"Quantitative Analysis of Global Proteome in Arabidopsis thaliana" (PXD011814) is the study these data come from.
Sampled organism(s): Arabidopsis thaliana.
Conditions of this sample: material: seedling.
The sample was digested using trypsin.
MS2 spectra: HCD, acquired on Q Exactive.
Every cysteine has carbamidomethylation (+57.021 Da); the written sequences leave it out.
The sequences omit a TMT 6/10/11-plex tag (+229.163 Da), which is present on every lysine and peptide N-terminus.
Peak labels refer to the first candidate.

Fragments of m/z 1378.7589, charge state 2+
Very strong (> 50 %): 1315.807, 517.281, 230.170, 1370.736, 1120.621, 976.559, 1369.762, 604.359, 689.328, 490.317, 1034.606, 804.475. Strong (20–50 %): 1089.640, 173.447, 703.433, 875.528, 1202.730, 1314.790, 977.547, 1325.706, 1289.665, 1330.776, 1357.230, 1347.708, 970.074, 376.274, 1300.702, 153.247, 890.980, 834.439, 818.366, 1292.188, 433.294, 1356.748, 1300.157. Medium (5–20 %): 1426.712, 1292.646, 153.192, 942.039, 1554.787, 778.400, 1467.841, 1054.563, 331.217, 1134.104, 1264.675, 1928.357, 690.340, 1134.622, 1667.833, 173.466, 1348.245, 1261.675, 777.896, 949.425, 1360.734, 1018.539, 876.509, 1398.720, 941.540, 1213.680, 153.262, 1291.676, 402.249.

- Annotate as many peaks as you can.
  {"376.274": "y1+ +K", "433.294": "y2+ +G", "490.317": "y3+ +G", "604.359": "y4+ +N", "703.433": "y5+ +V", "804.475": "y6+ +T", "976.559": "y8+ +TA", "1089.640": "y9+ +I", "1202.730": "y10+ +L", "1330.776": "y11+ +Q", "1467.841": "y12+ +H", "970.074": "y15++ +GGK", "1034.606": "y16++ +E", "1120.621": "y18++ +GD", "331.217": "b1+ +T", "402.249": "b2+ +A", "517.281": "b3+ +D", "689.328": "b5+ +GD", "818.366": "b6+ +E", "1289.665": "b9+ +GGK", "1554.787": "b11+ +HQ", "777.896": "b11++", "834.439": "b12++ +L", "890.980": "b13++ +I", "1134.104": "b18++", "1018.539": "b16-H2O++", "1261.675": "a9+", "1369.762": "prec-H2O++", "230.170": "tag ion", "778.400": "b11++ iso1"}

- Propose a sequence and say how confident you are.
  TADGDEGGKHQLITATVNGGK - confident, 99%

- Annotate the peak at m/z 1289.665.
  mz=1289.665; ion=b9+; description=the first 9 residues (TADGDEGGK), charge 1+

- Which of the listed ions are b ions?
  b1, b2, b3, b5, b6, b9, b11, b12, b13 and b18.

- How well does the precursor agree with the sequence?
  Against the calculated m/z of 1378.7609, the error is -1.5 ppm.